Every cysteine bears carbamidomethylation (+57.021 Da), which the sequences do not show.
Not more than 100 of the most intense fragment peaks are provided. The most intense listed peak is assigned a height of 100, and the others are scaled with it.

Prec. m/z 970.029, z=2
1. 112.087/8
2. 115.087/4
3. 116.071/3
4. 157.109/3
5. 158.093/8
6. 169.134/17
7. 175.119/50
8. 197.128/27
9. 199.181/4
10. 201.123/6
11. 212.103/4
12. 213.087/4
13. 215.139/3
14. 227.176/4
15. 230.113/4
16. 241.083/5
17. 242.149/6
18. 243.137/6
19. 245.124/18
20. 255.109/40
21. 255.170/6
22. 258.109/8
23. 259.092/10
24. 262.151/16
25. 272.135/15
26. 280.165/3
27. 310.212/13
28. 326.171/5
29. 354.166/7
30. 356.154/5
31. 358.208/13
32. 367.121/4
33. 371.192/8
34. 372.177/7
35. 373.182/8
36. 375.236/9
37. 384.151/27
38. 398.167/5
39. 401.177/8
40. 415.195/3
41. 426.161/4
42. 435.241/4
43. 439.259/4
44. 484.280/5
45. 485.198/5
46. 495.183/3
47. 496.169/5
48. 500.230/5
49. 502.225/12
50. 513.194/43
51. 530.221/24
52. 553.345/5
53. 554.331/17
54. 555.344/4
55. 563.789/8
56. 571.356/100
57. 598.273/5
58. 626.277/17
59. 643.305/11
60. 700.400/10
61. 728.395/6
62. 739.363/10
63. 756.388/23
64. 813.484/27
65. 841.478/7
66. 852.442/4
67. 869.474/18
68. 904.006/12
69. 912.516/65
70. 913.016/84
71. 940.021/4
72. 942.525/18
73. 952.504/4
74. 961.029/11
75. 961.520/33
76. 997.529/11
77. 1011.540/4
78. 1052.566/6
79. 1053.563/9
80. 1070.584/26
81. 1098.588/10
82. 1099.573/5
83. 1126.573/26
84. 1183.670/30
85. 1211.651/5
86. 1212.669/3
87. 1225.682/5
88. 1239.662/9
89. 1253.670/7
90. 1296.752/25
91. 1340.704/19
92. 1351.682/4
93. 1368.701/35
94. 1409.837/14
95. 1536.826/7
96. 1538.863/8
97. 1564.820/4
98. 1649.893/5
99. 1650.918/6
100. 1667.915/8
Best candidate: DREEILLQELEPVISR
Confidence: firm
PTMs: none; Formula: C84H143N23O29; Monoisotopic mass: 1938.0422 Da; Bond coverage: 14 of 15; Order not fixed by the main ion series: P12-V13
Annotated peaks: 175.12 y1 | 262.15 y2 | 375.24 y3 | 571.36 y5 | 700.40 y6 | 813.48 y7 | 942.53 y8 | 1070.58 y9 | 1183.67 y10 | 1296.75 y11 | 1409.84 y12 | 1667.92 y14 | 912.52 y15^2 | 272.14 b2 | 401.18 b3 | 530.22 b4 | 643.31 b5 | 756.39 b6 | 869.47 b7 | 997.53 b8 | 1126.57 b9 | 563.79 b9^2 | 1239.66 b10 | 1368.70 b11 | 1564.82 b13 | 157.11 y1-H2O | 158.09 y1-NH3 | 245.12 y2-NH3 | 358.21 y3-NH3 | 553.35 y5-H2O | 554.33 y5-NH3 | 1052.57 y9-H2O | 1053.56 y9-NH3 | 904.01 y15-NH3^2 | 255.11 b2-NH3 | 384.15 b3-NH3 | 513.19 b4-NH3 | 626.28 b5-NH3 | 739.36 b6-NH3 | 852.44 b7-NH3 | 1351.68 b11-NH3 | 373.18 a3 | 502.23 a4 | 728.40 a6 | 841.48 a7 | 1340.70 a11 | 1536.83 a13 | 961.03 precursor-H2O^2 | 961.52 precursor-NH3^2 | 169.13 PV-CO internal | 197.13 PV internal | 199.18 IL-CO internal | 201.12 IS internal | 227.18 IL internal | 230.11 QE-CO internal | 241.08 EE-H2O internal | 242.15 LQ internal | 258.11 QE internal | 259.09 EE internal | 310.21 PVI internal | 326.17 EPV internal | 354.17 EEI-H2O internal | 371.19 LQE internal | 372.18 EEI internal | 415.20 REE internal | 439.26 LEPV internal | 484.28 LLQE internal | 112.09 Imm-R-NH3 | 913.02 y15^2 isotope

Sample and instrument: Experimental condition: run type: standard. Ions fragmented via HCD. Origin: chemical peptide synthesis.